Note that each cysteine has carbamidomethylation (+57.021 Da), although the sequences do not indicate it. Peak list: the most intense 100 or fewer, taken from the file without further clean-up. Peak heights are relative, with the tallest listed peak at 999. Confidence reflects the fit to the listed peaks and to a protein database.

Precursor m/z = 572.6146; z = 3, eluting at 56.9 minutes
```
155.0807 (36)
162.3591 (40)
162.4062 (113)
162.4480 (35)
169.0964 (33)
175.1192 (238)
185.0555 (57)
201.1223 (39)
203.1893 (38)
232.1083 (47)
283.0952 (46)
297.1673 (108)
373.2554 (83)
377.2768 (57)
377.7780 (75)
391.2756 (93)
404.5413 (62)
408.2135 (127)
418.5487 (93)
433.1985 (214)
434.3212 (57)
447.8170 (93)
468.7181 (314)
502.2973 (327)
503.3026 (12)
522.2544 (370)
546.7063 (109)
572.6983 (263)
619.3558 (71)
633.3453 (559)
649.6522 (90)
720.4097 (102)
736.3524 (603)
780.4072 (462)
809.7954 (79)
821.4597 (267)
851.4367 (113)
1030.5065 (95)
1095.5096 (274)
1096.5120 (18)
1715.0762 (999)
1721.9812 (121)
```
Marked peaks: 175.1192 y1+, 373.2554 y3+, 502.2973 y4+, 633.3453 y5+, 780.4072 y6+, 851.4367 y7+, 1095.5096 y9+, 408.2135 b3+, 522.2544 b4+, 736.3524 b6+, 433.1985 b7++, 468.7181 b8++, 503.3026 y4+ iso1, 1096.5120 y9+ iso1
Candidate: NRHNVDEAFMEVVR
Match confidence: 99%
Modifications: none | Mass error: +0.6 ppm | Explained intensity: 53% | Bonds covered: 10 of 13 | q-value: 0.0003 | Precursor neutral mass: 1714.822 Da | Order taken from the database: N1-H3

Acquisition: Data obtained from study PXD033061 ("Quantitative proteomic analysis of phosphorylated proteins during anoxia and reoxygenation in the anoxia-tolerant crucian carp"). The origin of the sample is Carassius carassius. Conditions of this sample: material: brain; extract: phosphopeptides (TiO2 enrichment). For digestion, trypsin was used. The measurements were made on Q Exactive.